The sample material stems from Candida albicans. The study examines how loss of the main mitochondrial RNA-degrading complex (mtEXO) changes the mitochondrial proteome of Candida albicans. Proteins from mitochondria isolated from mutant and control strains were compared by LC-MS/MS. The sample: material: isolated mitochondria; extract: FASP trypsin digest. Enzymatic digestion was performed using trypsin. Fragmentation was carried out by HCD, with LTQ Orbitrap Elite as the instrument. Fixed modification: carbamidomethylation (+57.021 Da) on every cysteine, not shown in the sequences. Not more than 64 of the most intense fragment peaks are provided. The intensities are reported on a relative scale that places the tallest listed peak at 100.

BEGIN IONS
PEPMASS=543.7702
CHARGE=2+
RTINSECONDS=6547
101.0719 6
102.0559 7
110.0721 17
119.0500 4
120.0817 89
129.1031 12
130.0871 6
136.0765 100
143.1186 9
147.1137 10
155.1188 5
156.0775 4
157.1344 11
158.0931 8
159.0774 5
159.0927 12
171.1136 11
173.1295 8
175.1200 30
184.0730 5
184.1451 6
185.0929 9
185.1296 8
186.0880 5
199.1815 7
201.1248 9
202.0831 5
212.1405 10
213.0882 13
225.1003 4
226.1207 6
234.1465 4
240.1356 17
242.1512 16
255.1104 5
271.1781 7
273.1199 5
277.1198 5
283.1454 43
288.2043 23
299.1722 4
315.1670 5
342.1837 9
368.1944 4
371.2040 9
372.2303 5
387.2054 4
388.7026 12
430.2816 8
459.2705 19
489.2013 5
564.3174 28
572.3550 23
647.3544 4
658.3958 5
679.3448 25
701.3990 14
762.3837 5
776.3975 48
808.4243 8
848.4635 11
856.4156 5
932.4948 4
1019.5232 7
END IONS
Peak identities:
102.0559,Imm-E
120.0817,Imm-F
136.0765,Imm-Y
158.0931,y1-NH3
175.1200,y1
185.0929,int. PD-CO
213.0882,int. PD
271.1781,y2-NH3
277.1198,int. FE
283.1454,a2
288.2043,y2
388.7026,y6 2+
489.2013,int. PDFE
564.3174,y4
679.3448,y5
776.3975,y6
Putative peptide: YFPDFELR - firm
PTMs: none
Formula: C53H71N11O14
Precursor error: +7.0 ppm
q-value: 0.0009
From protein: AB hydrolase-1 domain-containing protein (CAALFM_C110690WA, Q59WE9)
Organism: Candida albicans
Residues the ladder does not order: Y1-F2, F5-E6